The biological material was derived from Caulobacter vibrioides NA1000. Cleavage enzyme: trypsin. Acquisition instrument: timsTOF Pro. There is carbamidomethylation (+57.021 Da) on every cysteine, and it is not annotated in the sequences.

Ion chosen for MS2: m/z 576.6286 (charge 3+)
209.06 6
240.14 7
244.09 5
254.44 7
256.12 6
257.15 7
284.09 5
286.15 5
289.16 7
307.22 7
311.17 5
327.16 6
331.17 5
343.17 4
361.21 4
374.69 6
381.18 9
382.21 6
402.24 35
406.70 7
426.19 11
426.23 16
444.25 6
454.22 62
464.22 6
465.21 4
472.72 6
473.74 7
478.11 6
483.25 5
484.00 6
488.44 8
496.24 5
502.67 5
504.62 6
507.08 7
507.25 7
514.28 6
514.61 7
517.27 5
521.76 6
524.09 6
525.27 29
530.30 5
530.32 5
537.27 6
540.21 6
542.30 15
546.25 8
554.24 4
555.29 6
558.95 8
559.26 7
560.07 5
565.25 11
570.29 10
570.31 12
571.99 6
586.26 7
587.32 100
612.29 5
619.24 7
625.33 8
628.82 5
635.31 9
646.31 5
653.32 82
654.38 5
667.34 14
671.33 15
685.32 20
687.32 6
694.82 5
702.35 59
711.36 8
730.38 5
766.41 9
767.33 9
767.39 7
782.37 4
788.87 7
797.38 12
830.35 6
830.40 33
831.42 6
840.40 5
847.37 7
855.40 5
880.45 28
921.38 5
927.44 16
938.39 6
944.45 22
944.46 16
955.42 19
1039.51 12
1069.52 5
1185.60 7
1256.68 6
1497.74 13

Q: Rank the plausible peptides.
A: VDGTVAQINQDGQLNR
ID confidence: 0.99

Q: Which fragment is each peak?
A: 289.16 y2 +NR; 402.24 y3 +L; 530.30 y4 +Q; 587.32 y5 +G; 702.35 y6 +D; 830.40 y7 +Q; 944.45 y8 +N; 472.72 y8²⁺; 1185.60 y10 +QI; 628.82 y11²⁺ +A; 671.33 b7; 570.29 y5-NH3; 685.32 y6-NH3; 343.17 y6-NH3²⁺; 406.70 y7-H2O²⁺; 1039.51 y9-H2O; 454.22 b5-H2O; 525.27 b6-H2O; 653.32 b7-H2O; 766.41 b8-H2O; 767.39 b8-NH3; 880.45 b9-H2O; 244.09 internal QD

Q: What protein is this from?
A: TonB-dependent outer membrane receptor ChvT (chvT, A0A0H3CCA6), residues 185 to 200.

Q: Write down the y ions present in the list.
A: y2, y3, y4, y5, y6, y7, y8, y10 and y11.

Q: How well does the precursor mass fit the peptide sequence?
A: The error is +2.4 ppm, given a calculated m/z of 576.6272.

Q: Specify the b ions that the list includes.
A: b7.